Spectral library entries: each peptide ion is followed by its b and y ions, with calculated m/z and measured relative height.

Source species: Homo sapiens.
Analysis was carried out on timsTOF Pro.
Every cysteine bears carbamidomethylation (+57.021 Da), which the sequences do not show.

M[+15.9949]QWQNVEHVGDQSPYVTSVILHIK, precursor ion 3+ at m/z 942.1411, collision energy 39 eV
276.101,273 = b2
397.256,650 = y3
455.790,631 = y8^2
462.181,490 = b3
510.340,839 = y4
535.230,603 = b8^2
584.764,688 = b9^2
586.856,519 = y10^2
590.239,226 = b4
623.424,990 = y5
635.382,952 = y11^2
670.788,594 = b11^2
704.282,452 = b5
734.817,594 = b12^2
742.927,688 = y13^2
778.333,886 = b13^2
803.350,217 = b6
809.524,113 = y7
826.860,528 = b14^2
828.951,452 = y15^2
878.486,509 = y16^2
908.391,679 = b15^2
910.572,565 = y8
947.015,481 = y17^2
957.926,556 = b16^2
1009.640,509 = y9
1011.536,650 = y18^2
1061.071,226 = y19^2
1118.092,999 = y20^2
1168.520,368 = b9
1182.121,490 = y21^2
1214.584,641 = b21^2
1225.542,603 = b10
1269.757,528 = y11
1275.161,716 = y22^2
1283.113,104 = b22^2
1555.659,226 = b13

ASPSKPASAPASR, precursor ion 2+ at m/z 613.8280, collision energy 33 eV
501.278,533 = y5
588.310,208 = y6
639.346,350 = b7
659.347,208 = y7
756.400,999 = y8
884.495,83 = y9
971.527,83 = y10

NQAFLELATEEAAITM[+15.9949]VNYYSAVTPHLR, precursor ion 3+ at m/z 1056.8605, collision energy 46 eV
243.109,999 = b2
314.146,650 = b3
461.214,640 = b4
522.315,388 = y4
574.298,475 = b5
623.362,233 = y5
703.341,427 = b6
722.431,475 = y6
783.890,485 = y13^2
816.425,213 = b7
834.414,485 = y14^2
880.500,456 = y8
887.462,504 = b8
890.956,233 = y15^2
926.475,475 = y16^2
988.510,320 = b9
1091.036,640 = y19^2
1141.560,107 = y20^2
1298.142,650 = y23^2
1354.684,107 = y24^2